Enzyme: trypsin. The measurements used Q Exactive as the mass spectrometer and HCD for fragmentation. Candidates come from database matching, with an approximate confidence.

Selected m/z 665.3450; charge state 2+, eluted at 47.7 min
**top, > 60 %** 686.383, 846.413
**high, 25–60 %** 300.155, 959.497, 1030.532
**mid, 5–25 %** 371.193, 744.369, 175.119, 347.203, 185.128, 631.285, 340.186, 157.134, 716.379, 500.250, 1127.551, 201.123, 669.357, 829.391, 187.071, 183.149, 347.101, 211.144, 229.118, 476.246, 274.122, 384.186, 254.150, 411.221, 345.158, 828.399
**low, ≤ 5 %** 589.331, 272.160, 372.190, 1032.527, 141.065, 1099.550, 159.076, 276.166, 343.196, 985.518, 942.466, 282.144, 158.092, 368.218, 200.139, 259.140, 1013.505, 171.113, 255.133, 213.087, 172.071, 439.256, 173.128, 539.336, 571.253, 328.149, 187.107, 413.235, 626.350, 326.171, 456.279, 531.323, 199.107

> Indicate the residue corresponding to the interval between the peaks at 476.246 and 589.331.
Here the gap is 113.085, a match for leucine or isoleucine (L/I) with its residue mass of 113.084.

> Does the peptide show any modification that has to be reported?
Yes. What should be reported: carbamidomethylation on C6.

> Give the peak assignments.
y1: 175.119
y2: 276.166
y3: 347.203
y4: 476.246
y5: 589.331
y6: 686.383
y7: 846.413
y8: 959.497
y9: 1030.532
b2: 187.071
b3: 300.155
b4: 371.193
y1-NH3: 158.092
y2-NH3: 259.140
y6-NH3: 669.357
y7-H2O: 828.399
y7-NH3: 829.391
y8-NH3: 942.466
y9-NH3: 1013.505
b3-H2O: 282.144
a2: 159.076
a3: 272.160
a4: 343.196
internal IA-CO: 157.134
internal PL-CO: 183.149
internal IA: 185.128
internal DI-CO: 201.123
internal PL: 211.144
internal DI: 229.118
internal LC[+57.0215]: 274.122
internal PLE: 340.186
internal ALC[+57.0215]: 345.158
internal PLEA: 411.221

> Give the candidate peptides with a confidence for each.
* ADIALC[+57.0215]PLEATR (99%)

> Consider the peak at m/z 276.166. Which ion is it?
The signal at m/z 276.166 is annotated y2: the last 2 residues (TR), charge 1+.

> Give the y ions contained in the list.
y1, y2, y3, y4, y5, y6, y7, y8 and y9.

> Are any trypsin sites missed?
No missed sites.